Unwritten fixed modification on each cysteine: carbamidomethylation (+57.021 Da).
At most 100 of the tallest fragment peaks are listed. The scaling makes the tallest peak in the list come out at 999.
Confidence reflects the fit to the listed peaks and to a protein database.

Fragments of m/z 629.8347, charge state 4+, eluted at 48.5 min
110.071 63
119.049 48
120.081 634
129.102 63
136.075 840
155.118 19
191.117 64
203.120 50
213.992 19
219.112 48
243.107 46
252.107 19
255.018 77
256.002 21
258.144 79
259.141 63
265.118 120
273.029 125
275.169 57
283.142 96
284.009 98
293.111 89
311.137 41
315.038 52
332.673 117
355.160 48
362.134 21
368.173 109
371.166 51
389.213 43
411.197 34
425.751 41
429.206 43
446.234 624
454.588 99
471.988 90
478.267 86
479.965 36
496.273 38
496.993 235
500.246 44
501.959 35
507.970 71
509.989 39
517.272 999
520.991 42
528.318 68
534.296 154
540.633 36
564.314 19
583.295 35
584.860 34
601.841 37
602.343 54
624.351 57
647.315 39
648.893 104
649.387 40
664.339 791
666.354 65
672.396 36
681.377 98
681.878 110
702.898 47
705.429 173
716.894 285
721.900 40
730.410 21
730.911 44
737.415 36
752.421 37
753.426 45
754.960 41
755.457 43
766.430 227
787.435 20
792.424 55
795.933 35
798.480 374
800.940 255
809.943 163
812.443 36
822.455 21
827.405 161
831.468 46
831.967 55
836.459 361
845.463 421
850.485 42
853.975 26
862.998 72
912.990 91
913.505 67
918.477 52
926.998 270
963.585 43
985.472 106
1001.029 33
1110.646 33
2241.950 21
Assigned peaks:
m/z 517.272: y5
m/z 136.075: Imm-Y
m/z 664.339: y6
m/z 120.081: Imm-F
m/z 446.234: y4
m/z 845.463: b15++
m/z 836.459: b15-H2O++
m/z 716.894: b12++
m/z 926.998: b16++
m/z 800.940: b14-H2O++
m/z 766.430: b13++
m/z 809.943: b14++
m/z 827.405: y7
m/z 332.673: y6++
m/z 681.878: b11++ M+1
m/z 368.173: b3
m/z 985.472: y9
m/z 454.588: b11+++
m/z 681.377: b11++
m/z 283.142: YF-CO internal
m/z 478.267: b12+++
m/z 258.144: y2-NH3
m/z 191.117: FA-CO internal
m/z 110.071: Imm-H
m/z 129.102: y1-H2O
m/z 259.141: y5++
m/z 275.169: y2
m/z 624.351: b10++
m/z 918.477: b16-NH3++
m/z 371.166: AGNQ internal
m/z 203.120: a2
m/z 219.112: FA internal
m/z 243.107: NQ internal
m/z 500.246: y5-NH3
m/z 429.206: y4-NH3
m/z 389.213: y3
m/z 963.585: b8
m/z 850.485: b7
m/z 425.751: b7++
m/z 311.137: YF internal
m/z 647.315: y6-NH3
m/z 496.273: b4
m/z 737.415: b6
m/z 1110.646: b9
m/z 252.107: HN internal
Candidate: VMHKQLLLFHNAVSAYFAGNQK (very strong, 99%)
Modifications: none; Chemical formula: C116H178N32O29S; Monoisotopic mass: 2515.3158 Da; Precursor mass error: -2.4 ppm; Matched intensity: 70%; Source protein: Arfaptin-2 (ARFIP2, P53365); Protein's organism: Homo sapiens; Observed mass: 2515.310 Da; Stretches of unproven order: V1-H3, Q5-L6, Q21-K22

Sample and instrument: This one is from Homo sapiens. The peptides result from digestion with trypsin. Dissociation method: HCD.